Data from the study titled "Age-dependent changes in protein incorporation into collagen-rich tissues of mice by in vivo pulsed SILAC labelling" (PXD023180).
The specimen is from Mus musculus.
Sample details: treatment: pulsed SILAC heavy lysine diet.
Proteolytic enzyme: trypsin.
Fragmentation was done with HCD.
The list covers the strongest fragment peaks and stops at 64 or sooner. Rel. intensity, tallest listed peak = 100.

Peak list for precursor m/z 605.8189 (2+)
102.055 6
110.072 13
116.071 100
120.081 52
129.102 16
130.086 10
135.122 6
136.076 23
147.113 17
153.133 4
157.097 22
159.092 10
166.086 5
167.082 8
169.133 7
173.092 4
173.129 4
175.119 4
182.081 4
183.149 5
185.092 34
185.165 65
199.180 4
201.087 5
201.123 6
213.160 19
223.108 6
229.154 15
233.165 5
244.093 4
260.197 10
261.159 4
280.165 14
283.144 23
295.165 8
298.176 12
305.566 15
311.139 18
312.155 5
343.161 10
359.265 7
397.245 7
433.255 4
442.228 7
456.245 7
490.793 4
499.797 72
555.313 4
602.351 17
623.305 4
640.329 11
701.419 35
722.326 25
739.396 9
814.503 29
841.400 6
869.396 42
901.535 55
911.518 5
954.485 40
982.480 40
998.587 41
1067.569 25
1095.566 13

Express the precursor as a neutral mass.
Subtract 1.00728 from the m/z and multiply the result by 2: 1209.623 Da.

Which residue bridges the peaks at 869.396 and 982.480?
The gap is 113.084, which matches leucine or isoleucine (L/I), residue mass 113.084.

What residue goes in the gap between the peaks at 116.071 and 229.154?
Here the gap is 113.083, a match for leucine or isoleucine (L/I) with its residue mass of 113.084.

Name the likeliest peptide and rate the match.
RYIC[Carbamidomethyl]EFIIP
Certainty: very strong
Other contenders: none close

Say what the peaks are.
E immonium 102.055, y1 116.071, F immonium 120.081, Y immonium 136.076, y2 229.154, b3 433.255, b5 722.326, a6 841.400, b6 869.396, a7 954.485, b7 982.480, a8 1067.569, b8 1095.566

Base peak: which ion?
That peak, m/z 116.071, is y1: the last residue (P), charge 1+.

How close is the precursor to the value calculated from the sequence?
Computed m/z 605.8181, giving +1.3 ppm error.

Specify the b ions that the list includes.
b3, b5, b6, b7 and b8.